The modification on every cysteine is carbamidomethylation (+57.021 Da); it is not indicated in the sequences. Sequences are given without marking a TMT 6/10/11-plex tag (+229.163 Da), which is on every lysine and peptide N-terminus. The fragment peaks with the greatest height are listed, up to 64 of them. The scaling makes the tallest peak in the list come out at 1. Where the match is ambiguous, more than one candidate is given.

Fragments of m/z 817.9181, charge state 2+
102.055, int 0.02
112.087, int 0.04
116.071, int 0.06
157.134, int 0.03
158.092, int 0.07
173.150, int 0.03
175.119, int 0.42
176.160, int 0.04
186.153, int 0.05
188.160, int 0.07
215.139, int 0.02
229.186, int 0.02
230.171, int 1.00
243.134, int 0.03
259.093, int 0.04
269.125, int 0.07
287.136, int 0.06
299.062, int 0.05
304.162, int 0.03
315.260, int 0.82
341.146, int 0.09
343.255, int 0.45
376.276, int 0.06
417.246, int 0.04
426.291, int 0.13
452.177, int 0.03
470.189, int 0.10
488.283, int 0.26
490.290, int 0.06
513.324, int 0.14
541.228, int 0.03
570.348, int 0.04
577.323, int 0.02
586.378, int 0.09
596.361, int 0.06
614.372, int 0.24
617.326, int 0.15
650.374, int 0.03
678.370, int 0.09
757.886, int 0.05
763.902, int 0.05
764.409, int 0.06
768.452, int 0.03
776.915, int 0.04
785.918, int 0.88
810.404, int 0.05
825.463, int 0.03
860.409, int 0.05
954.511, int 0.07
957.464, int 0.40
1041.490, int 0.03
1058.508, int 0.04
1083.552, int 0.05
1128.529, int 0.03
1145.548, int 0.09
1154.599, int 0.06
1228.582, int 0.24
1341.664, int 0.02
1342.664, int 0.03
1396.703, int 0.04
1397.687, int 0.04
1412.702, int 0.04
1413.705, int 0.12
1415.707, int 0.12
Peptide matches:
#1 IM[+15.9949]STPGGEEAIER, 99%
Monoisotopic mass: 1633.8184 Da
Explained intensity: 82%
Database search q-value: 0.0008
Protein match: Kinesin-like protein KIF1B (Kif1b, Q60575)
Residues: 464-476
Residues whose order the peaks leave open: G6-E8
Explained peaks: 175.119 (y1), 304.162 (y2), 417.246 (y3), 488.283 (y4), 617.326 (y5), 860.409 (y8), 957.464 (y9), 1058.508 (y10), 1145.548 (y11), 343.255 (b1), 490.290 (b2), 577.323 (b3), 678.370 (b4), 158.092 (y1-NH3), 287.136 (y2-NH3), 1041.490 (y10-NH3), 1128.529 (y11-NH3), 1228.582 (y12-CH4SO), 426.291 (b2-CH4SO), 513.324 (b3-CH4SO), 614.372 (b4-CH4SO), 825.463 (b7-CH4SO), 954.511 (b8-CH4SO), 1083.552 (b9-CH4SO), 1154.599 (b10-CH4SO), 315.260 (a1), 650.374 (a4), 785.918 (parent-CH4SO^2), 215.139 (int. IE-CO), 243.134 (int. IE), 259.093 (int. EE), 341.146 (int. PGGE), 470.189 (int. PGGEE), 541.228 (int. PGGEEA), 102.055 (Imm-E), 112.087 (Imm-R-NH3), 230.171 (whole tag)

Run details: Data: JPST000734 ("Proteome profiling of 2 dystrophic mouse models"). Sample source (organism): Mus musculus. Sample details: strain: C57BL/6 background; material: tibialis anterior muscle; health: mixed: healthy and Duchenne muscular dystrophy models; time: 16 weeks of age; multiplexed genotypes: wild type, mdx, mdx52 (3 mice each); fraction: IEF fraction 36. The peptides come from proteins digested with trypsin. Precursors were fragmented using HCD; instrument: Q Exactive.